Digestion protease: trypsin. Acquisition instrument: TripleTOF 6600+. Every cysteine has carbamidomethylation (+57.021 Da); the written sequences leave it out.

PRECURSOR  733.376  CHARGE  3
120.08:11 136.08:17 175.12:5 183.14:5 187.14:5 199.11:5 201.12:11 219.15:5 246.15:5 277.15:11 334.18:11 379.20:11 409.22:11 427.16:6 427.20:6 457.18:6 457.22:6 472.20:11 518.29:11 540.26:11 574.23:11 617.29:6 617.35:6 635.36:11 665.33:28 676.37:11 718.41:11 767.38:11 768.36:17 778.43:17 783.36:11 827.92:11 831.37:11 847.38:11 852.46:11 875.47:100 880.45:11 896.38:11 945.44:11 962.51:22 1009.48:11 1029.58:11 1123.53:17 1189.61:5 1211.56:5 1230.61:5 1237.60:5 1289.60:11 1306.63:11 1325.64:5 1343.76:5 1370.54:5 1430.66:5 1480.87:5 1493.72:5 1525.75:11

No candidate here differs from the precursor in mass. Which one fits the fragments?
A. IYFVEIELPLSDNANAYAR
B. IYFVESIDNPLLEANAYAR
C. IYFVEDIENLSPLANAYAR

Choice C (IYFVEDIENLSPLANAYAR). b and y ions matched in the spectrum: 4 for A, 5 for B and 11 for C.

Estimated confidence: 0.99
Annotated peaks:
* 175.12 = y1
* 246.15 = y2
* 409.22 = y3
* 665.33 = y6
* 778.43 = y7
* 875.47 = y8
* 962.51 = y9
* 1189.61 = y11
* 277.15 = b2
* 880.45 = b7
* 1009.48 = b8
* 1123.53 = b9
* 1306.63 = b11-17
* 120.08 = immonium F